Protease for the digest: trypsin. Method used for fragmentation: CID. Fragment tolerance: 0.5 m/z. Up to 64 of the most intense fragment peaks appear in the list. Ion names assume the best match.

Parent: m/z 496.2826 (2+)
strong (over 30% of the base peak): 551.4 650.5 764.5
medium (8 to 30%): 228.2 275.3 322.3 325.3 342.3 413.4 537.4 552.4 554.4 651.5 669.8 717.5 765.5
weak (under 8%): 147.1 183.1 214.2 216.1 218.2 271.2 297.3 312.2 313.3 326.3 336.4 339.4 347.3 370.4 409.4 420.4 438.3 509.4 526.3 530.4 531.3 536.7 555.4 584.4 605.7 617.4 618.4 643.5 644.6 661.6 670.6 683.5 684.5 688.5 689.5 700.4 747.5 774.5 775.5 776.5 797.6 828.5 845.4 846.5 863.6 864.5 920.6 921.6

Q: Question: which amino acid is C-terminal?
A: K, lysine.

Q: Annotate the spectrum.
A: 147.1 y_1 +K, 218.2 y_2 +A, 275.3 y_3 +G, 438.3 y_4 +Y, 551.4 y_5 +L, 650.5 y_6 +V, 764.5 y_7 +N, 863.6 y_8 +V, 920.6 y_9 +G, 228.2 b_3 +AGV, 342.3 b_4 +N, 554.4 b_6 +VL, 717.5 b_7 +Y, 774.5 b_8 +G, 845.4 b_9 +A, 747.5 y_7-NH3, 325.3 b_4-NH3, 537.4 b_6-NH3, 700.4 b_7-NH3, 828.5 b_9-NH3, 413.4 a_5, 689.5 a_7, 552.4 y_5+i, 555.4 b_6+i, 651.5 y_6+i, 765.5 y_7+i, 864.5 y_8+i, 921.6 y_9+i

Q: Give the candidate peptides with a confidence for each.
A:
1. AGVNVLYGAK | 99%

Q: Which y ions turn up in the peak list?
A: y1, y2, y3, y4, y5, y6, y7, y8 and y9.

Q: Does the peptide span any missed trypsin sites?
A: Missed sites: 0.